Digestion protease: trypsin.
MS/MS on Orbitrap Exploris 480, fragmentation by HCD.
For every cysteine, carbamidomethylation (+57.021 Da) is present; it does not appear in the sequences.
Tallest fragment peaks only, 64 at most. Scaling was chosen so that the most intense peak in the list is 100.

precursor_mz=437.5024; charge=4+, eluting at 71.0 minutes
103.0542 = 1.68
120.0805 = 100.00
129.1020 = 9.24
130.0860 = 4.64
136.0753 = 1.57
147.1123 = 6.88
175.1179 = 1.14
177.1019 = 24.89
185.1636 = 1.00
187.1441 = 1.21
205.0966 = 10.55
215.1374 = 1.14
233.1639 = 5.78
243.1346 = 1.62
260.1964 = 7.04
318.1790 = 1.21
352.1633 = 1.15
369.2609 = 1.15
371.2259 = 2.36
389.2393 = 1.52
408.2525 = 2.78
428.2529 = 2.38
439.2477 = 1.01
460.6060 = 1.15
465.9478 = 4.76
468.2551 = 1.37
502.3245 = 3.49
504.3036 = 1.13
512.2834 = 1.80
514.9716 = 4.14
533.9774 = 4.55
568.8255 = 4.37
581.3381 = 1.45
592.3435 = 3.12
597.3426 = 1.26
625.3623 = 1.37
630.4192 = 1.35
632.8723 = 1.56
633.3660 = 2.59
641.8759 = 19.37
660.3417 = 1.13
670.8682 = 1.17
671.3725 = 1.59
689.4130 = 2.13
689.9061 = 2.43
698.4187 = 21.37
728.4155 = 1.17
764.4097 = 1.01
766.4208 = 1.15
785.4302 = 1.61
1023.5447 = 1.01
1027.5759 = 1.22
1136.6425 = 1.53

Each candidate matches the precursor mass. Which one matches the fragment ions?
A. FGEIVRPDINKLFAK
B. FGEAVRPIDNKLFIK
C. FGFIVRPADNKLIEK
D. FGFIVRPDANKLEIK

Selected: D, FGFIVRPDANKLEIK. Counting the matched b and y ions gives 5 for A, 7 for B, 14 for C and 16 for D.

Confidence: 99%
Interpreted peaks: 120.0805 = imm F, 129.1020 = y1-H2O, 130.0860 = y1-NH3, 147.1123 = y1, 177.1019 = a2, 205.0966 = b2, 215.1374 = internal LE-CO, 243.1346 = internal LE, 260.1964 = y2, 318.1790 = internal GFI, 352.1633 = b3, 369.2609 = internal IVR, 371.2259 = y3-H2O, 389.2393 = y3, 408.2525 = y7(2+), 428.2529 = y11(3+), 465.9478 = y12(3+), 468.2551 = internal VRPD, 502.3245 = y4, 514.9716 = y13(3+), 533.9774 = y14(3+), 592.3435 = y10(2+), 630.4192 = y5, 632.8723 = y11-H2O(2+), 633.3660 = y11-NH3(2+), 641.8759 = y11(2+), 671.3725 = b12-NH3(2+), 689.4130 = y12-H2O(2+), 689.9061 = y12-NH3(2+), 698.4187 = y12(2+), 1027.5759 = y9